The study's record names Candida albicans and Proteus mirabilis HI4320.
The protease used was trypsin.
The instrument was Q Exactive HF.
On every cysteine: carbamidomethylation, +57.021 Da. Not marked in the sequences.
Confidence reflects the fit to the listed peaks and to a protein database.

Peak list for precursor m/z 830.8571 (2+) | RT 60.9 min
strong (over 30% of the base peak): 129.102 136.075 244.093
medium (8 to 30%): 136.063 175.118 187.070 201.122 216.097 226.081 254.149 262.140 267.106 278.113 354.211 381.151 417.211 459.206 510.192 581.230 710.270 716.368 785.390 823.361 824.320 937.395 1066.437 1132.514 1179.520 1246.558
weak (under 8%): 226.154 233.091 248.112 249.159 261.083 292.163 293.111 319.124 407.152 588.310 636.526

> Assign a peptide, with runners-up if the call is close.
  DQHEAENLEIYNEG, probability 99%

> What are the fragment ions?
136.075 -> Imm-Y, 187.070 -> y2-18, 216.097 -> a2, 226.081 -> b2-18, 244.093 -> b2, 267.106 -> HE internal, 278.113 -> YN internal, 319.124 -> y3, 381.151 -> b3, 407.152 -> YNE internal, 510.192 -> b4, 581.230 -> b5, 710.270 -> b6, 824.320 -> b7, 937.395 -> b8, 1066.437 -> b9, 1179.520 -> b10

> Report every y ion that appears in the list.
y3.

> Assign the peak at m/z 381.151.
m/z 381.151, ion b3, the first 3 residues (DQH), charge 1+.

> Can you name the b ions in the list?
b2, b3, b4, b5, b6, b7, b8, b9 and b10.